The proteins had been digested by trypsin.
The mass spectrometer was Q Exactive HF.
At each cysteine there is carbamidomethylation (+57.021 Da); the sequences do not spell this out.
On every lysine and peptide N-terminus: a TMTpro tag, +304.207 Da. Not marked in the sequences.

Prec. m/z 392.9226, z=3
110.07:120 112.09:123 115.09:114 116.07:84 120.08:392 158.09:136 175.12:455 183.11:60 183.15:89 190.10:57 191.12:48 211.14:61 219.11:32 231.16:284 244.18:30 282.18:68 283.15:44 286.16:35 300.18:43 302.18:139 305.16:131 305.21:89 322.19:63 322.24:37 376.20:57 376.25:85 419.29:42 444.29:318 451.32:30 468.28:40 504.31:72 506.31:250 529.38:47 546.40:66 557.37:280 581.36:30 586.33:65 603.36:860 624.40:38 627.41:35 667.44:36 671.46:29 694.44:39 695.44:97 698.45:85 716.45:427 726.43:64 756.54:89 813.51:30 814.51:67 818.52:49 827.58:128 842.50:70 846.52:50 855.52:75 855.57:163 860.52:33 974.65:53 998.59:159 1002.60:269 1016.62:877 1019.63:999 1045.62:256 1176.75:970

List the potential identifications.
RLPLAFR, 99%

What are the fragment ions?
1176.75 -> precursor | 603.36 -> y5 | 175.12 -> y1 | 716.45 -> y6 | 120.08 -> immonium F | 231.16 -> b1++ | 557.37 -> b2-NH3 | 506.31 -> y4 | 855.57 -> b5 | 302.18 -> y5++ | 158.09 -> y1-NH3 | 305.16 -> y2-NH3 | 827.58 -> a5 | 112.09 -> immonium R-NH3 | 305.21 -> cleaved tag | 282.18 -> PLA internal | 546.40 -> a2 | 586.33 -> y5-NH3 | 322.19 -> y2 | 376.20 -> y3-NH3 | 671.46 -> b3

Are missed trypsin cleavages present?
1 altogether: after R1.